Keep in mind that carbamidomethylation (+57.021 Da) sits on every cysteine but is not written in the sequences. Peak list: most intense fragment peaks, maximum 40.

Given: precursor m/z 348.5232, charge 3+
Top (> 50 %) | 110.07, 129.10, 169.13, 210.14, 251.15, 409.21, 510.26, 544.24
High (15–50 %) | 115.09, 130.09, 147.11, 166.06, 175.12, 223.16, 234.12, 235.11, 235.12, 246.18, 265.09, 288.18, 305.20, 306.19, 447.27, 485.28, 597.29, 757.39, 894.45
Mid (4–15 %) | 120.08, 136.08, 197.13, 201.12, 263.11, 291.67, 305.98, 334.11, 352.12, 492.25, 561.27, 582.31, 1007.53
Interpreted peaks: {"y1 +K": 147.11, "y2 +V": 246.18, "y3 +M(diox)": 409.21, "y4 +T": 510.26, "y5 +S": 597.29, "b2 +IH": 251.15, "b4 +PV": 447.27, "y1-H2O": 129.10, "y1-NH3": 130.09, "y4-H2O": 492.25, "a2": 223.16, "internal-STM(diox)-H2O": 334.11, "internal-STM(diox)": 352.12, "Imm-H": 110.07}
Assignment: IHPVSTM(diox)VK, 90%
Molecular formula: C45H78N12O14S; Calculated mass: 1042.5481 Da; Share of listed intensity explained: 45%; Bond coverage: 6 of 8; Organism: Homo sapiens; Observed mass: 1042.548 Da

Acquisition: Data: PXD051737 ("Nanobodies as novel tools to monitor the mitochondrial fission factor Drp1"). Source organism: Homo sapiens. Sample conditions: strain: U2OS; material: cell lysate pull-down (bound fraction); extract: nanotrap immunoprecipitation. Digestion of the proteins employed trypsin. MS instrument: Q Exactive HF. Note that fragments of known charge are reported as if singly charged.